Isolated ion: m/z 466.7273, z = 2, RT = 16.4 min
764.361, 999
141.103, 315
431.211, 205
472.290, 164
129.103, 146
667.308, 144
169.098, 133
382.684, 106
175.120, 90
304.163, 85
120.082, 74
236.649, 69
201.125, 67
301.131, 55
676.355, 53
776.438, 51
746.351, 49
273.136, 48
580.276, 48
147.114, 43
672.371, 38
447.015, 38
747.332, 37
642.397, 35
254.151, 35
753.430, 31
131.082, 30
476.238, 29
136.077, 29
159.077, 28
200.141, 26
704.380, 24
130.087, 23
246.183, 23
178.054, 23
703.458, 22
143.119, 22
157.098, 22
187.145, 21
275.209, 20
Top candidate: APPSFEER
How sure: 99%
Mods: none; Monoisotopic mass: 931.4399 Da; Mass error: +0.1 ppm; Matched intensity: 65%; Bonds covered: 6 of 7; Protein match: ATP synthase subunit beta (atpD, Q1Q3H0); Location: 121-128; Organism: Kuenenia stuttgartiensis; Order not shown by the fragments: F5-E6
Interpreted peaks: 120.082 -> immonium F, 141.103 -> a2, 169.098 -> b2, 175.120 -> y1, 304.163 -> y2, 382.684 -> y6 2+, 431.211 -> y7 2+, 580.276 -> y4, 667.308 -> y5, 746.351 -> y6-H2O, 747.332 -> y6-NH3, 764.361 -> y6

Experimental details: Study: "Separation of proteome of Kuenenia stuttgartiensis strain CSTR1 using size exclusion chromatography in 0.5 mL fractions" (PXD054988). Sample source (organism): Candidatus Kuenenia stuttgartensis. Sample conditions: run type: fraction series; strain: CSTR1; material: cell extract; extract: size exclusion fraction F3 (0.5 mL); fraction: F3. Enzyme: trypsin. The measurements used Orbitrap Fusion as the mass spectrometer and HCD for fragmentation.